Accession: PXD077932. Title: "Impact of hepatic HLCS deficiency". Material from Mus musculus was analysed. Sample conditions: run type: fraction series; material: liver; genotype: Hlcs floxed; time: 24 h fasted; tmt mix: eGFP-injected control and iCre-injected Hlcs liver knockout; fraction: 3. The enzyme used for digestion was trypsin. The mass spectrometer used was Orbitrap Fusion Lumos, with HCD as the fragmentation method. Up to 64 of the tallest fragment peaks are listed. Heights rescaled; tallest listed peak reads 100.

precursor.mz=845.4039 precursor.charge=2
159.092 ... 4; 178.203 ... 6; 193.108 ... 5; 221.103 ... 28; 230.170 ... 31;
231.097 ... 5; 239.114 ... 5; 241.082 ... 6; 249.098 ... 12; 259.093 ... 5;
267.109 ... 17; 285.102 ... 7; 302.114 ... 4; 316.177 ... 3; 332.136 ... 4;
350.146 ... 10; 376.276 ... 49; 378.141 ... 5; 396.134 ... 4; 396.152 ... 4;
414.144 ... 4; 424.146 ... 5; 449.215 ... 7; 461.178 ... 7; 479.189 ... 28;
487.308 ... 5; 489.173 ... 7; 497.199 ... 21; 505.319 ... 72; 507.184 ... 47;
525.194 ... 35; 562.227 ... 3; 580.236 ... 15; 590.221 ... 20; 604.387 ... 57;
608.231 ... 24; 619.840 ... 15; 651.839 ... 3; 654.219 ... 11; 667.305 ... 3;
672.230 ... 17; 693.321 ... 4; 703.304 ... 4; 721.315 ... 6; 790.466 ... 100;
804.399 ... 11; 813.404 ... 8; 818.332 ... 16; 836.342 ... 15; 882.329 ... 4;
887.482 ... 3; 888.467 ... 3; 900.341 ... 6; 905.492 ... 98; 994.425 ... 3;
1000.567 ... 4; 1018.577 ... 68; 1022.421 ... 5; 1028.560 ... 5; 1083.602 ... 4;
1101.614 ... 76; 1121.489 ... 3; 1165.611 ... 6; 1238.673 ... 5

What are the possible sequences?
  EEEHM(ox)IDWVEK(tmt) 99%

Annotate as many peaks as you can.
- y1, 376.28
- y2, 505.32
- y3, 604.39
- y4, 790.47
- y5, 905.49
- y6, 1018.58
- y7, 1165.61
- y8++, 651.84
- b2, 259.09
- b4, 525.19
- b5, 672.23
- b7, 900.34
- y2-H2O, 487.31
- y5-H2O, 887.48
- y5-NH3, 888.47
- y6-H2O, 1000.57
- y7-CH4SO, 1101.61
- y8-CH4SO, 1238.67
- y8-CH4SO++, 619.84
- b2-H2O, 241.08
- b4-H2O, 507.18
- b5-CH4SO, 608.23
- b5-H2O, 654.22
- b6-CH4SO, 721.32
- b7-CH4SO, 836.34
- b7-H2O, 882.33
- b8-CH4SO, 1022.42
- b9-CH4SO, 1121.49
- a2, 231.10
- a4, 497.20
- precursor-CH4SO++, 813.40
- int(EH-CO), 239.11
- int(EH-H2O), 249.10
- int(EH), 267.11
- int(HM(ox)), 285.10
- int(DW), 302.11
- int(EEH-H2O), 378.14
- int(EHM(ox)-H2O), 396.13
- int(EEH), 396.15
- int(EHM(ox)), 414.14
- immonium W, 159.09
- tag ion, 230.17

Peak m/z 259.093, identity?
That peak, m/z 259.093, is b2: the first 2 residues (EE), charge 1+.

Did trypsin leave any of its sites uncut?
Missed cleavages: none.